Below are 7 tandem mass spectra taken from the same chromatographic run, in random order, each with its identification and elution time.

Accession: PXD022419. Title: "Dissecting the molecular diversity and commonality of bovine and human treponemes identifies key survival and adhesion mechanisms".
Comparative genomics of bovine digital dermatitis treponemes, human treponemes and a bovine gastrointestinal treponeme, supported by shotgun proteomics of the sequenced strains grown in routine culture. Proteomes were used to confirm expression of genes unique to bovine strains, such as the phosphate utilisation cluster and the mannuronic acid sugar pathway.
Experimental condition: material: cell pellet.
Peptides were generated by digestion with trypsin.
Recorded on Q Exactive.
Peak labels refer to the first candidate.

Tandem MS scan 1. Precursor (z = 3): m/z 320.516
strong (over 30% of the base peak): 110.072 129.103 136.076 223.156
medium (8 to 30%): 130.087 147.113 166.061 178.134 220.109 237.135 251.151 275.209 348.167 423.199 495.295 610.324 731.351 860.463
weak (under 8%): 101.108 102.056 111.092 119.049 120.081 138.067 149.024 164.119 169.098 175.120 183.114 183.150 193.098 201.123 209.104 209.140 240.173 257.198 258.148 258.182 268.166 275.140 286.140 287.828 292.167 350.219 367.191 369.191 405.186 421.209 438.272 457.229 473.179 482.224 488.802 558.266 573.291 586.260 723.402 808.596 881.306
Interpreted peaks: 147.113 = y1+ +K | 275.209 = y2+ +K | 438.272 = y3+ +Y | 495.295 = y4+ +G | 610.324 = y5+ +D | 723.402 = y6+ +I | 860.463 = y7+ +H | 237.135 = b2+ +VH | 350.219 = b3+ +I | 129.103 = y1-H2O+ | 130.087 = y1-NH3+ | 257.198 = y2-H2O+ | 258.182 = y2-NH3+ | 209.140 = a2+ | 223.156 = int. HI-CO | 251.151 = int. HI | 286.140 = int. IDG | 292.167 = int. YK | 423.199 = int. HIDG | 101.108 = imm. K | 110.072 = imm. H | 136.076 = imm. Y
Hits:
#1 VHIDGYKK - 99%
RT (min): 17.4

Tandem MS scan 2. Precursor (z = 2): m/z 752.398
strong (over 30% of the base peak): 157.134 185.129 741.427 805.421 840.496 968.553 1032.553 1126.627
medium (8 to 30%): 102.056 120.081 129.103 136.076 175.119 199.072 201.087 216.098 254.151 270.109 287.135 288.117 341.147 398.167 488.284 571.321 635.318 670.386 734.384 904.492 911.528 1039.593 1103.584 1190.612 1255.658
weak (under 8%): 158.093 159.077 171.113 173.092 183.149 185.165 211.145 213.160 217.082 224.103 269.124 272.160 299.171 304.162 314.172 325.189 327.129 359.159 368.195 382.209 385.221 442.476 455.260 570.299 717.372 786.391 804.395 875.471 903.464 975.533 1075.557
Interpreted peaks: 175.119 = y1+ +R | 304.162 = y2+ +E | 488.284 = y4+ +AL | 635.318 = y5+ +M[Oxidation] | 734.384 = y6+ +V | 805.421 = y7+ +A | 904.492 = y8+ +V | 975.533 = y9+ +A | 1032.553 = y10+ +G | 1103.584 = y11+ +A | 1190.612 = y12+ +S | 185.129 = b2+ +IA | 314.172 = b3+ +E | 158.093 = y1-NH3+ | 287.135 = y2-NH3+ | 571.321 = y5-CH4SO+ | 670.386 = y6-CH4SO+ | 741.427 = y7-CH4SO+ | 840.496 = y8-CH4SO+ | 911.528 = y9-CH4SO+ | 968.553 = y10-CH4SO+ | 1039.593 = y11-CH4SO+ | 1126.627 = y12-CH4SO+ | 157.134 = a2+ | 216.098 = int. SAG | 270.109 = int. AES-H2O | 288.117 = int. AES | 299.171 = int. AGAV | 359.159 = int. AESA | 102.056 = imm. E
Hits:
#1 IAESAGAVAVM[Oxidation]ALER - 99%
RT (min): 50.7

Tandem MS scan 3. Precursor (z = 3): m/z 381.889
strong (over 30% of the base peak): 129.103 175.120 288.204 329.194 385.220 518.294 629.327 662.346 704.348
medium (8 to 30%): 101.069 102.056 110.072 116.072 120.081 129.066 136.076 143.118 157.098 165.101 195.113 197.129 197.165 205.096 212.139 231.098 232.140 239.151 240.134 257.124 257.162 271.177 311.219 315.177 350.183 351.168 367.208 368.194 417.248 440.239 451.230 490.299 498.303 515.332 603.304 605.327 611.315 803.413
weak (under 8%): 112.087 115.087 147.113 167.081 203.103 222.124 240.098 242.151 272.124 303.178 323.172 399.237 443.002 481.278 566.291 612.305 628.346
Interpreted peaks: 175.120 = y1+ +R | 288.204 = y2+ +I | 417.248 = y3+ +E | 518.294 = y4+ +T | 257.162 = b2+ +KQ | 385.220 = b3+ +Q | 498.303 = b4+ +L | 271.177 = y2-NH3+ | 399.237 = y3-H2O+ | 628.346 = y5-H2O+ | 629.327 = y5-NH3+ | 239.151 = b2-H2O+ | 240.134 = b2-NH3+ | 120.081 = b2-H2O++ | 367.208 = b3-H2O+ | 368.194 = b3-NH3+ | 481.278 = b4-NH3+ | 203.103 = int. TE-CO | 231.098 = int. TE | 242.151 = int. QL | 257.124 = int. QQ | 102.056 = imm. E | 112.087 = imm. R-NH3
Hits:
#1 KQQLQTEIR - 99%
Probable second peptide in the scan: VGDTLTR, 2+, precursor 381.21. Ions: 157.098 = b2+ | 272.124 = b3+ | 490.299 = y4+ | 605.327 = y5+ | 662.346 = y6+
RT (min): 21.1

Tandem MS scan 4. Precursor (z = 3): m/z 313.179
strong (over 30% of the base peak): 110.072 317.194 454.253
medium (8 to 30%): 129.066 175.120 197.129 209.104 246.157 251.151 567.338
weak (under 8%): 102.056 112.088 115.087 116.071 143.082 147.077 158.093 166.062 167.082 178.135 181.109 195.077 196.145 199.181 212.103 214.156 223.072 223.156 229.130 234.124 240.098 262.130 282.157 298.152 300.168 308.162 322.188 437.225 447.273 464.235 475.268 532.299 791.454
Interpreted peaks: 175.120 = y1+ +R | 246.157 = y2+ +A | 317.194 = y3+ +A | 454.253 = y4+ +H | 567.338 = y5+ +L | 158.093 = y1-NH3+ | 229.130 = y2-NH3+ | 300.168 = y3-NH3+ | 437.225 = y4-NH3+ | 791.454 = y7-NH3+ | 240.098 = b2-H2O+ | 102.056 = a1+ | 115.087 = int. AA-CO | 143.082 = int. AA | 181.109 = int. HA-CO | 209.104 = int. HA | 223.156 = int. LH-CO | 251.151 = int. LH | 322.188 = int. LHA | 110.072 = imm. H | 112.088 = imm. R-NH3
Hits:
#1 EQILHAAR - 99%
RT (min): 20.6

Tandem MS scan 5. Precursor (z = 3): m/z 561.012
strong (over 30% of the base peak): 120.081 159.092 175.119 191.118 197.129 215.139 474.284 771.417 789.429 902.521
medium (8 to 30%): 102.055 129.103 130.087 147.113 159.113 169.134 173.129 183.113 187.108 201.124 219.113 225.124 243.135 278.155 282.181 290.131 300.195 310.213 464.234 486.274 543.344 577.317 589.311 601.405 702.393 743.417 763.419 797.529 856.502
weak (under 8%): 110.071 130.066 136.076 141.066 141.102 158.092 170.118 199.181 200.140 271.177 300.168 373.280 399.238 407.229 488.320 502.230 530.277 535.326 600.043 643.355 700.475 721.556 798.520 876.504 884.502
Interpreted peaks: 175.119 = y1+ +R | 488.320 = y4+ +LTV | 601.405 = y5+ +I | 700.475 = y6+ +V | 797.529 = y7+ +P | 530.277 = b4+ | 643.355 = b5+ +L | 771.417 = b7+ +AG | 884.502 = b8+ +L | 158.092 = y1-NH3+ | 743.417 = a7+ | 856.502 = a8+ | 310.213 = int. LPV | 102.055 = imm. E | 120.081 = imm. F
Hits:
#1 RFPELAGLPVILTVR - 99%
Probable second peptide in the scan: AFLSIDWIR, 2+, precursor 560.81. Ions: 219.113 = b2+ | 474.284 = y3+ | 589.311 = y4+ | 702.393 = y5+ | 789.429 = y6+
RT (min): 69.7

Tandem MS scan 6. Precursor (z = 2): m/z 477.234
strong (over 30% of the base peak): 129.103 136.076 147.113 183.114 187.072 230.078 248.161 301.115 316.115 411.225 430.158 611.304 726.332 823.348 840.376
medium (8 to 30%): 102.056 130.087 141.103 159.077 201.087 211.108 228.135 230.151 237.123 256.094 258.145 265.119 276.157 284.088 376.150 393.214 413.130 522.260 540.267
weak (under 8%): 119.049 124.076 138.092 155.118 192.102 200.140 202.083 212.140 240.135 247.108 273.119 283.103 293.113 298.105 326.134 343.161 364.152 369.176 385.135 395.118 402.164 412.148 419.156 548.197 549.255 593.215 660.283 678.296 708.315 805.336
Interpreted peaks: 147.113 = y1+ +K | 248.161 = y2+ +T | 411.225 = y3+ +Y | 540.267 = y4+ +E | 611.304 = y5+ +A | 726.332 = y6+ +D | 840.376 = y7+ +N | 228.135 = b2+ +IN | 343.161 = b3+ +D | 129.103 = y1-H2O+ | 130.087 = y1-NH3+ | 230.151 = y2-H2O+ | 393.214 = y3-H2O+ | 522.260 = y4-H2O+ | 708.315 = y6-H2O+ | 823.348 = y7-NH3+ | 211.108 = b2-NH3+ | 326.134 = b3-NH3+ | 200.140 = a2+ | 159.077 = int. DA-CO | 187.072 = int. DA | 201.087 = int. AE | 202.083 = int. ND-CO | 230.078 = int. ND | 237.123 = int. YT-CO | 247.108 = int. YT-H2O | 265.119 = int. YT | 293.113 = int. EY | 298.105 = int. DAE-H2O | 301.115 = int. NDA | 316.115 = int. DAE | 364.152 = int. AEY | 430.158 = int. NDAE | 102.056 = imm. E | 136.076 = imm. Y
Hits:
#1 INDAEYTK - 99%
RT (min): 21.0

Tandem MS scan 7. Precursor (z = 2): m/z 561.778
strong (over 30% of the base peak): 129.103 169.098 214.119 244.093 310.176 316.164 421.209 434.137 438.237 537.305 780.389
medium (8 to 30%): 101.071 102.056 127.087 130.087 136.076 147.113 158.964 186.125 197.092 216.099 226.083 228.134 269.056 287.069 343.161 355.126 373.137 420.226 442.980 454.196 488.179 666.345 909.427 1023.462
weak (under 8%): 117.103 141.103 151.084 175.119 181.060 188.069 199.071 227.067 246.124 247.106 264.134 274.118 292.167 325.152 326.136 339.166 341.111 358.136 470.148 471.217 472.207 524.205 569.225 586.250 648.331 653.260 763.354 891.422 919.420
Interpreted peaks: 147.113 = y1+ +K | 310.176 = y2+ +Y | 438.237 = y3+ +Q | 537.305 = y4+ +V | 666.345 = y5+ +E | 780.389 = y6+ +N | 909.427 = y7+ +E | 1023.462 = y8+ +N | 214.119 = b2+ +VN | 343.161 = b3+ +E | 586.250 = b5+ +NE | 129.103 = y1-H2O+ | 130.087 = y1-NH3+ | 292.167 = y2-H2O+ | 420.226 = y3-H2O+ | 421.209 = y3-NH3+ | 648.331 = y5-H2O+ | 763.354 = y6-NH3+ | 891.422 = y7-H2O+ | 197.092 = b2-NH3+ | 325.152 = b3-H2O+ | 326.136 = b3-NH3+ | 569.225 = b5-NH3+ | 186.125 = a2+ | 216.099 = int. NE-CO | 226.083 = int. NE-H2O | 228.134 = int. VQ | 244.093 = int. NE | 355.126 = int. ENE-H2O | 358.136 = int. NEN | 373.137 = int. ENE | 471.217 = int. NEVQ | 472.207 = int. ENEV | 101.071 = imm. Q | 102.056 = imm. E | 136.076 = imm. Y
Hits:
#1 VNENEVQYK - 99%
RT (min): 23.5